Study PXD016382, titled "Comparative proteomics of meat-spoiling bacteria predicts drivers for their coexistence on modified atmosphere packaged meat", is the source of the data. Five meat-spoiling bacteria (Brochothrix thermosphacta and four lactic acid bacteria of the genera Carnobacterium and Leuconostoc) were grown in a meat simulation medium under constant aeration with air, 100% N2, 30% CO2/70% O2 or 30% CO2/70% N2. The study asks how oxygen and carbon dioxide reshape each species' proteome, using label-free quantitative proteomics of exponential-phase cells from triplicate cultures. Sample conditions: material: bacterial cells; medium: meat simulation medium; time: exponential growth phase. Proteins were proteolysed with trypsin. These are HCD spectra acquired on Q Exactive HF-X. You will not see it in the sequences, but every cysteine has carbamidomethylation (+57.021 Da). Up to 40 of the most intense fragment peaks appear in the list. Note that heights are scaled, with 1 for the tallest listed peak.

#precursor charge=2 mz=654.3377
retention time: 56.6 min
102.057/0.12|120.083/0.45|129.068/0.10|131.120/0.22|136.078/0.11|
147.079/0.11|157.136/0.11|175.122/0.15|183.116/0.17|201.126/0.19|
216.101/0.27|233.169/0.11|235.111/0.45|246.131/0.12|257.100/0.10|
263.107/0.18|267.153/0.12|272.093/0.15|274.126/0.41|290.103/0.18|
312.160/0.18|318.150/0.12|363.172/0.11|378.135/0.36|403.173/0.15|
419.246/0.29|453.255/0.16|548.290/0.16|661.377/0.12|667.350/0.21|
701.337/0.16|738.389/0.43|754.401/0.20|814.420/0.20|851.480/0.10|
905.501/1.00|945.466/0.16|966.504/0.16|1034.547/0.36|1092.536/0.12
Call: ICEPFLEPFR [firm]
Mods: only the fixed ones; Mass error: +17.5 ppm; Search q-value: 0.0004; Neutral mass: 1306.661 Da
Fragment ions: 175.122: y(1); 419.246: y(3); 548.290: y(4); 661.377: y(5); 905.501: y(7); 453.255: y(7)^2; 1034.547: y(8); 274.126: b(2); 403.173: b(3); 246.131: a(2); 102.057: immonium E; 120.083: immonium F